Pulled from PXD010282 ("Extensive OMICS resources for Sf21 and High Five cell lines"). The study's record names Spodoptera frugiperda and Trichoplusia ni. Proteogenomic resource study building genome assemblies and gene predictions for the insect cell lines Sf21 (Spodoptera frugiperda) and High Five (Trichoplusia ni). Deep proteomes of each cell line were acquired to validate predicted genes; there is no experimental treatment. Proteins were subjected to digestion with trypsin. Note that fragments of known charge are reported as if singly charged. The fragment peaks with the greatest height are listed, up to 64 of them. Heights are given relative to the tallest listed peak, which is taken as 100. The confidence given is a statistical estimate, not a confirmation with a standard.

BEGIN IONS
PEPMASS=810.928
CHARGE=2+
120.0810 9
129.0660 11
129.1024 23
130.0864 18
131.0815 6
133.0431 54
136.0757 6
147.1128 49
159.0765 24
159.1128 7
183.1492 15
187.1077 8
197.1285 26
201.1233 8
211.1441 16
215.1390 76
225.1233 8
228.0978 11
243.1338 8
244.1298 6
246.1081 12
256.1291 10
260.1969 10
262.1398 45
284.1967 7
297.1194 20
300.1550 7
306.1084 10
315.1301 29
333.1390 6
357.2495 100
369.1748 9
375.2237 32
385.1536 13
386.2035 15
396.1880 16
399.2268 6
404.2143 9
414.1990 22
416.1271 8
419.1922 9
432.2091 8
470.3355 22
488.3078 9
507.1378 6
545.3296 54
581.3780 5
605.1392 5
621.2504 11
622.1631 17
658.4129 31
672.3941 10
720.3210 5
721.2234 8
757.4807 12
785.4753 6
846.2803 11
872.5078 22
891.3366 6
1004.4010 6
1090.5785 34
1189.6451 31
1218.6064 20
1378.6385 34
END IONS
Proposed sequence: TGSSVVSW(+31.99)LSDIPLK (likely); alternatively TGSSVVSW(+31.99)LSDLPLK (long shot)
The I/L forms fit the peaks equally well.
Fragment ions (best match): {"y1-H2O": 129.1024, "y1-NH3": 130.0864, "a2": 131.0815, "y1": 147.1128, "b2": 159.0765, "b3-H2O": 228.0978, "b3": 246.1081, "y2": 260.1969, "b4-H2O": 315.1301, "b4": 333.1390, "y3": 357.2495, "a5": 404.2143, "b5-H2O": 414.1990, "int SW(+31.99)L": 419.1922, "b5": 432.2091, "y4": 470.3355, "y6": 672.3941, "y7": 785.4753, "y9": 1090.5785, "y10": 1189.6451}